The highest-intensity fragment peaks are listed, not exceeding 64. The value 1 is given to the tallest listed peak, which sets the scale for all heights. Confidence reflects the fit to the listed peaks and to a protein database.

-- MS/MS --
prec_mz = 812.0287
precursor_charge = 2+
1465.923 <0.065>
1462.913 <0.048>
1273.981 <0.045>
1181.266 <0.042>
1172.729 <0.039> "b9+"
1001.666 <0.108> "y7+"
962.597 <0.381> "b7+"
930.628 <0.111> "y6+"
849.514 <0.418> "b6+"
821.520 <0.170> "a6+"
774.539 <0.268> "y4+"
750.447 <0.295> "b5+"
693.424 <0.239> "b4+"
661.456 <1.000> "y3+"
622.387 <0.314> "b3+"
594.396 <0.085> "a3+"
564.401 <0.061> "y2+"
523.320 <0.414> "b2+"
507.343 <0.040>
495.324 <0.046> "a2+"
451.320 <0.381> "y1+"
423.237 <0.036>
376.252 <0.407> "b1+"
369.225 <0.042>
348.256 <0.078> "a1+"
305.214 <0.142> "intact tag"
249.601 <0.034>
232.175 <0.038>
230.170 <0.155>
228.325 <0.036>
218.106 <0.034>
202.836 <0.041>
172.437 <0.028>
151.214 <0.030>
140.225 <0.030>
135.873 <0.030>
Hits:
#1 [TMTpro]-AFVAGVLPLK[TMTpro]: firm, 99%
PTMs: a TMTpro tag on the N-terminus and a TMTpro tag on K10; Calculated monoisotopic mass: 1622.0416 Da; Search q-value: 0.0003; Species: Mus musculus; Measured neutral mass: 1622.043 Da; Residues the ladder does not order: none

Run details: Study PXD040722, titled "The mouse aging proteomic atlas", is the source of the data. The sample material stems from Mus musculus. Sample conditions: strain: C57BL/6J; genotype: wild type; mixed in run: ages 6, 15, 24 and 30 months. Enzyme used for proteolysis: trypsin. Instrument used: Orbitrap Fusion Lumos.